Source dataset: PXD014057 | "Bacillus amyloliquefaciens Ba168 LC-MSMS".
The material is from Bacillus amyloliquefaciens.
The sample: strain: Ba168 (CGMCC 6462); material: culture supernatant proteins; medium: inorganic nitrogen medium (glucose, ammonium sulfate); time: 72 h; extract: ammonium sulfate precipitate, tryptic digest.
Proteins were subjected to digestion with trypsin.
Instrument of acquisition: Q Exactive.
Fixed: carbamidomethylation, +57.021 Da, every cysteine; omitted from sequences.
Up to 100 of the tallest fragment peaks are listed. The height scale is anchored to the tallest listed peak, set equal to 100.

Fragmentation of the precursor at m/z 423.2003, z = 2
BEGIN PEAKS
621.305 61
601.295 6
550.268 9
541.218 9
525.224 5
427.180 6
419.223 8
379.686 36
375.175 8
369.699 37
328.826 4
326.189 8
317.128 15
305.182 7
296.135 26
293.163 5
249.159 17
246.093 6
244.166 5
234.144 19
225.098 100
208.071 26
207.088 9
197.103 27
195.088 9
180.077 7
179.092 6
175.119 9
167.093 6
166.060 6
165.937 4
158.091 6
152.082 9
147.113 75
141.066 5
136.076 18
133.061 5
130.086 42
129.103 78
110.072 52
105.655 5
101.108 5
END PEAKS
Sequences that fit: {"SHAMNASK": 0.99}
Elemental formula: C33H56N12O12S | Precursor mass error: -0.1 ppm | Protein: Large ribosomal subunit protein bL28 (rpmB, A0A0D7XWI5) | Position in protein: 19-26 | Taxon: Bacillus amyloliquefaciens | Precursor neutral mass: 844.386 Da | Residues whose order the peaks leave open: none
Annotation: 101.108 [Imm-K], 110.072 [Imm-H], 129.103 [y1-H2O+], 130.086 [y1-NH3+], 147.113 [y1+], 197.103 [a2+], 207.088 [b2-H2O+], 225.098 [b2+], 234.144 [y2+], 246.093 [int MN], 296.135 [b3+], 305.182 [y3+], 317.128 [int AMN], 379.686 [y7++], 419.223 [y4+], 427.180 [b4+], 541.218 [b5+], 550.268 [y5+], 621.305 [y6+]